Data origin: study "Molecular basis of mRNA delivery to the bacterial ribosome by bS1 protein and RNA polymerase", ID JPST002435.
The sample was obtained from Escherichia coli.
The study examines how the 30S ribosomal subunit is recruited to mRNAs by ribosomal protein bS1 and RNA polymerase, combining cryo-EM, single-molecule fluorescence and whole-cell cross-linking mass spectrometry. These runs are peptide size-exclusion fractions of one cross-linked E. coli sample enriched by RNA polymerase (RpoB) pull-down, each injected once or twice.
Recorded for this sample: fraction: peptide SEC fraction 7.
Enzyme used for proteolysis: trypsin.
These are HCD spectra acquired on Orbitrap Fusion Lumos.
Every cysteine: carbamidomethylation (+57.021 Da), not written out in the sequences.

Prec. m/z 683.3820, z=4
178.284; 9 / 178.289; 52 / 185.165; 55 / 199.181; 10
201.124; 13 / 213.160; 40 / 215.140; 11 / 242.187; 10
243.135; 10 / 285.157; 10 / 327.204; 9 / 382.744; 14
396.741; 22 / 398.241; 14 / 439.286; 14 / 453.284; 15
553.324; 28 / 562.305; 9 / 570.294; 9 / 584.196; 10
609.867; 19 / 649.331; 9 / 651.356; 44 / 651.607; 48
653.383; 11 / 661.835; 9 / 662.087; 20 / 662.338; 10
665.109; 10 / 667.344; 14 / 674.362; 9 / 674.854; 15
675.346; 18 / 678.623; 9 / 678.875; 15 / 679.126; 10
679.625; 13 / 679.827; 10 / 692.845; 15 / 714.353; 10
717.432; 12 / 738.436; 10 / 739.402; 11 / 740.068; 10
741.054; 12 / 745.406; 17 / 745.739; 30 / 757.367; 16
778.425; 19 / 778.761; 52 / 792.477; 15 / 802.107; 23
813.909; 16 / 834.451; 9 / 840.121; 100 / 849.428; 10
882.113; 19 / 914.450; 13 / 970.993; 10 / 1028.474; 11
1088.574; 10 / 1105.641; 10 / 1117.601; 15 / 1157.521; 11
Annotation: {"y10": 1088.574, "y20^2+": 1117.601, "y20^3+": 745.406, "y21^3+": 778.425, "y22^3+": 802.107, "y23^3+": 840.121, "b2": 213.160, "b3": 327.204, "b4": 398.241, "a2": 185.165, "prec-18^4+": 678.875, "prec-17^4+": 679.126, "VNA internal": 285.157, "y20^3+ M+1": 745.739, "y21^3+ M+1": 778.761}
Peptide candidates: {"LVNAVQQDVHAILQLGEAQIEKSAR": "60%"}